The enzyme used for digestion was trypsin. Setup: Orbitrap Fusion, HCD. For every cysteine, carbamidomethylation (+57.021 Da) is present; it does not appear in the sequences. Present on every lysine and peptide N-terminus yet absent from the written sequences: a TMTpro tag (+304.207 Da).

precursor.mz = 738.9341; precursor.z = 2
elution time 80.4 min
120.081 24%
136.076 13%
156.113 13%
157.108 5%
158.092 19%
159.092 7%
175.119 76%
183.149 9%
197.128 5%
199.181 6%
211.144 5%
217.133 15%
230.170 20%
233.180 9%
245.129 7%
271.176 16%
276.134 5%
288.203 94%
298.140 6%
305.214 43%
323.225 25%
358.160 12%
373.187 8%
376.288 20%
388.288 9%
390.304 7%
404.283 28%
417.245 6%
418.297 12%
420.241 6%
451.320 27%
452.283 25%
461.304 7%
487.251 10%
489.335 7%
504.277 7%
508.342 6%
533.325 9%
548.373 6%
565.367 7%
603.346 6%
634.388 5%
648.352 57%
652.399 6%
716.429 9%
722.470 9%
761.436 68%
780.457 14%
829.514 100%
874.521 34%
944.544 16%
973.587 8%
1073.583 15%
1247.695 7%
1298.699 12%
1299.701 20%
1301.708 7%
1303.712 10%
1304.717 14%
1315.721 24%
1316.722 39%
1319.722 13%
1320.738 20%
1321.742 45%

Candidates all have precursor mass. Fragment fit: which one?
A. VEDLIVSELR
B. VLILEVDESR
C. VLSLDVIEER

A fits best. The b and y ions that match come to 15 for A, 3 for B and 3 for C.

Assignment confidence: 99%
Identified fragments: 175.119 -> y1 | 288.203 -> y2 | 417.245 -> y3 | 504.277 -> y4 | 603.346 -> y5 | 716.429 -> y6 | 829.514 -> y7 | 944.544 -> y8 | 1073.583 -> y9 | 404.283 -> b1 | 533.325 -> b2 | 648.352 -> b3 | 761.436 -> b4 | 874.521 -> b5 | 973.587 -> b6 | 157.108 -> y1-H2O | 158.092 -> y1-NH3 | 271.176 -> y2-NH3 | 487.251 -> y4-NH3 | 376.288 -> a1 | 358.160 -> int. EDL | 305.214 -> whole tag